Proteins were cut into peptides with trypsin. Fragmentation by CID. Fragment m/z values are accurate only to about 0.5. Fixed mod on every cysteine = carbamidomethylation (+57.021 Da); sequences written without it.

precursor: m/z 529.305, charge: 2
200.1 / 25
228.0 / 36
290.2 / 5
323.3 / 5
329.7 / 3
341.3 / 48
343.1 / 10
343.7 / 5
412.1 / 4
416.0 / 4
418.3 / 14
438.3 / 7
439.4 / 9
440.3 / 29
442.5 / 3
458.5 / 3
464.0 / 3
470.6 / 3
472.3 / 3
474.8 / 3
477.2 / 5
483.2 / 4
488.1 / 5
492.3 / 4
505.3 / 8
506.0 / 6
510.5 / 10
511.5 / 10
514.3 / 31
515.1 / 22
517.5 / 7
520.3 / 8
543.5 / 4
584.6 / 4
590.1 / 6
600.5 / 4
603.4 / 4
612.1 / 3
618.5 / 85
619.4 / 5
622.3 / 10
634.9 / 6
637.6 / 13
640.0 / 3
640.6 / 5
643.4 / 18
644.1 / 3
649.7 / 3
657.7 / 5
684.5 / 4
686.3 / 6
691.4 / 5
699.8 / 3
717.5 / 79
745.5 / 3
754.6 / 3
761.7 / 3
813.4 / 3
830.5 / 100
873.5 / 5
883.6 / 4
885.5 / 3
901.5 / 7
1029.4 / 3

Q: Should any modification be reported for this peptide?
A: Nope.

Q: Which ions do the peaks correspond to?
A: a2 at 200.1; b2 at 228.0; y2 at 290.2; b3-H2O at 323.3; b3 at 341.3; y3 at 418.3; b4 at 440.3; b5-NH3 at 510.5; precursor-H2O++ at 520.3; y5-H2O at 600.5; y5 at 618.5; y5 iso1 at 619.4; b6-H2O at 622.3; b6 at 640.6; y6 at 717.5; y7 at 830.5; b8 at 883.6

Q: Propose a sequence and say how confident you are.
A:
* NILVSIQDR [0.99]